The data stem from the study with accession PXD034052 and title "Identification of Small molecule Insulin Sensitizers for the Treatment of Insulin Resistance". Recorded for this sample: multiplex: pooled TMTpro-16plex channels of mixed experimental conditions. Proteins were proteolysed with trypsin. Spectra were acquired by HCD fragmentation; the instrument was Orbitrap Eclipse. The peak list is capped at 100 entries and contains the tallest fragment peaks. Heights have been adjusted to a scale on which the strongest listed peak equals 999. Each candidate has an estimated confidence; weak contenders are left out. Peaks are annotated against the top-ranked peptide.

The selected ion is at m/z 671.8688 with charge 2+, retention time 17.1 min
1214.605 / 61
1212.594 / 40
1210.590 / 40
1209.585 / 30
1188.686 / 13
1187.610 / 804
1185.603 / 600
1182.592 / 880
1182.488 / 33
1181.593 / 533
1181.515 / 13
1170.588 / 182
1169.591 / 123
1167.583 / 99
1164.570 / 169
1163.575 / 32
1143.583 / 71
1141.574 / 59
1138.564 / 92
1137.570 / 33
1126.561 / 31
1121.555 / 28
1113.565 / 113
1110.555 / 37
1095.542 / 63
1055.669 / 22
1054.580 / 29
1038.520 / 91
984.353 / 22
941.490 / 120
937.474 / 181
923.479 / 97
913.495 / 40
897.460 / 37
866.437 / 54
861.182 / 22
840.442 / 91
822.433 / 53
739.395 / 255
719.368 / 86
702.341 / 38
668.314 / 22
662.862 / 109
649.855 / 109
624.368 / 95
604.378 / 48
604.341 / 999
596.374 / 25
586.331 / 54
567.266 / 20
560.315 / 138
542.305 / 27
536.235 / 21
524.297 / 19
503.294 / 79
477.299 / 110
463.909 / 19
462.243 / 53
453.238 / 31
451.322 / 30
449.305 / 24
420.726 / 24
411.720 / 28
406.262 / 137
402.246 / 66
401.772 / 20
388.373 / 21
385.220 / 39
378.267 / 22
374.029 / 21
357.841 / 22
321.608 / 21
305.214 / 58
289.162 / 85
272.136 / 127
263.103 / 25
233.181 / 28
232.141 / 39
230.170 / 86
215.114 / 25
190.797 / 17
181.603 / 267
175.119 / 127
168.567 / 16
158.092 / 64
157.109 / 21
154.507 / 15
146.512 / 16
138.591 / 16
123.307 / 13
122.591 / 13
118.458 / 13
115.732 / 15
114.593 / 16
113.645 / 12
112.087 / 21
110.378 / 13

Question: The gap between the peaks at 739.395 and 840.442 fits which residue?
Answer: The match is threonine (T): gap 101.047, residue mass 101.048.

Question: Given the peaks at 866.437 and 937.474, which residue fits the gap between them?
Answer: The gap equals 71.037 and corresponds to alanine (A), which has a residue mass of 71.037.

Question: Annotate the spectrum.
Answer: immonium R-NH3 (112.087) | y1-H2O (157.109) | y1-NH3 (158.092) | y1 (175.119) | y2-NH3 (215.114) | y2 (232.141) | y3-NH3 (272.136) | y3 (289.162) | intact tag (305.214) | a1 (378.267) | y4-NH3 (385.220) | y4 (402.246) | b1 (406.262) | a2 (449.305) | b2 (477.299) | y5 (503.294) | y6-H2O (586.331) | a3 (596.374) | y6 (604.341) | b3 (624.368) | parent-H2O^2 (662.862) | y7-NH3 (702.341) | y7 (719.368) | b4 (739.395) | b5-H2O (822.433) | b5 (840.442) | y8 (866.437) | a6 (913.495) | b6-H2O (923.479) | y9 (937.474) | b6 (941.490) | b7 (1054.580)

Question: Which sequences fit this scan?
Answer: (+304.21)-TAFDTTLGGR
Certainty: 0.99